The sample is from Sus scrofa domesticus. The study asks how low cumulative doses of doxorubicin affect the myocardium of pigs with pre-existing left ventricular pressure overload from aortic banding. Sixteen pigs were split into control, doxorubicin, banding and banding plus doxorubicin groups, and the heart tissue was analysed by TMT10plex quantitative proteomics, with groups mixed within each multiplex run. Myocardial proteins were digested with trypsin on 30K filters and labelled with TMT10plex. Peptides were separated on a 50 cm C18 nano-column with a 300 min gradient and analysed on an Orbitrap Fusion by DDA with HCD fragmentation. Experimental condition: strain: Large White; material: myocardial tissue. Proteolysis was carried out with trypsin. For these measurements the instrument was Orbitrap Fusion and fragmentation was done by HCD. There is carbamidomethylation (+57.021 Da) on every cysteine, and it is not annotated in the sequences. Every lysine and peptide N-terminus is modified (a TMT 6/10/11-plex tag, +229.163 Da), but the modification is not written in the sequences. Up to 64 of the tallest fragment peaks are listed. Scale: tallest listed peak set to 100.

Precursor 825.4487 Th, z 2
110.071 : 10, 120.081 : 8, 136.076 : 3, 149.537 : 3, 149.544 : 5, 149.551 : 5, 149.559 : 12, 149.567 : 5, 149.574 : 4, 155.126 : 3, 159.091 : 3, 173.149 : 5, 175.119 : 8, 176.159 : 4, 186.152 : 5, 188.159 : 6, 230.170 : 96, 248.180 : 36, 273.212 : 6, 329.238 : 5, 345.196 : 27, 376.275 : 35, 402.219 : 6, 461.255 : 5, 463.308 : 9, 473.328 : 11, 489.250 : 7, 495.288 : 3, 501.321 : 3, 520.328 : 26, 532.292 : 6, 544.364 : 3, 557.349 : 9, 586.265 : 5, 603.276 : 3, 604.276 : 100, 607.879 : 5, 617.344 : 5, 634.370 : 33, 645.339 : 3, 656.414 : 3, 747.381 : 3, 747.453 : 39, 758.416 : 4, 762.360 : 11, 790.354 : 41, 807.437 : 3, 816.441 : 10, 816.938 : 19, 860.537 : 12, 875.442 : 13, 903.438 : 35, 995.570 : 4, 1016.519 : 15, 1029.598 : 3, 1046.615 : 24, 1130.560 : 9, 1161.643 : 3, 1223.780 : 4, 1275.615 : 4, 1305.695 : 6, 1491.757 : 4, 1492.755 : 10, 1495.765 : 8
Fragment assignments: y1 (376.275) | y2 (463.308) | y3 (520.328) | y4 (634.370) | y5 (747.453) | y6 (860.537) | y7 (1046.615) | y8 (1161.643) | y10 (1305.695) | b1 (345.196) | b2 (402.219) | b3 (489.250) | b4 (604.276) | b5 (790.354) | b6 (903.438) | b7 (1016.519) | b8 (1130.560) | y4-NH3 (617.344) | y7-NH3 (1029.598) | b4-H2O (586.265) | a3 (461.255) | a5 (762.360) | a6 (875.442) | precursor-H2O^2 (816.441) | precursor-NH3^2 (816.938) | immonium W (159.091) | tag ion (230.170)
Ranked matches:
1. DGSDWILNGSK (0.99)
Mods: only the fixed ones | Monoisotopic mass: 1648.8826 Da | Precursor error: +0.1 ppm | Share of listed intensity explained: 73% | Order not fixed by the main ion series: none